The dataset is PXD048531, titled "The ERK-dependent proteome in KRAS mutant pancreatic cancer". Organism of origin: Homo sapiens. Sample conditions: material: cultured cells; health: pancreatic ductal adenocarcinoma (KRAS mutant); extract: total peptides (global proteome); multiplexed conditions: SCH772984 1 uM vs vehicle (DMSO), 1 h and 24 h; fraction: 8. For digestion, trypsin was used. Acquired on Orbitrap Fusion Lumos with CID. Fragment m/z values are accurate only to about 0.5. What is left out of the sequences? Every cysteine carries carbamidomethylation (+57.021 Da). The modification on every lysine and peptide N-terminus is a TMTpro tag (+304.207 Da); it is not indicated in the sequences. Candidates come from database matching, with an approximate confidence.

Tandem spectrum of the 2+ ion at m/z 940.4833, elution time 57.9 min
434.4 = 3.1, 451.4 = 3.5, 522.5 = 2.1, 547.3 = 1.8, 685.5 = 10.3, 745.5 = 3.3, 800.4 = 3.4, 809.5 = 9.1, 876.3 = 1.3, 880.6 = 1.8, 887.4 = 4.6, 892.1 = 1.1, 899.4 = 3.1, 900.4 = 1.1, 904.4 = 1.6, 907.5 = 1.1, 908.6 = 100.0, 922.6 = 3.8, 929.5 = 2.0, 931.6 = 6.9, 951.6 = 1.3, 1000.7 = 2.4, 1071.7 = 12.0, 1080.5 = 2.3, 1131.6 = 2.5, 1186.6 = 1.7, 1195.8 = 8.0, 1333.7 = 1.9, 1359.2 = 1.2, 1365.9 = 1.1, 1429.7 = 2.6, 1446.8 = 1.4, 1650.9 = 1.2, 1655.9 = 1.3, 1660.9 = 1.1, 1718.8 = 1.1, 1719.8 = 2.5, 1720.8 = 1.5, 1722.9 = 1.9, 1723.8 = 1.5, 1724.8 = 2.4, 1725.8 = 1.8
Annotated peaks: y1 +K = 451.4 | y2 +A = 522.5 | y3 +Y = 685.5 | y4 +D = 800.4 | y5 +E = 929.5 | y6 +A = 1000.7 | y7 +A = 1071.7 | b4 = 809.5 | b6 +AA = 951.6 | b7 +E = 1080.5 | b8 +D = 1195.8 | p-18^2 = 931.6
Assignment: EIM(ox)DAAEDYAK (confidence 99%)
Modifications: oxidation on M3 | Chemical formula: C69[13C]14H132N14[15N]4O28S | Explained intensity: 29% | Cleavages seen: 7 of 10 | Neutral mass: 1878.952 Da | Stretches of unproven order: E1-D4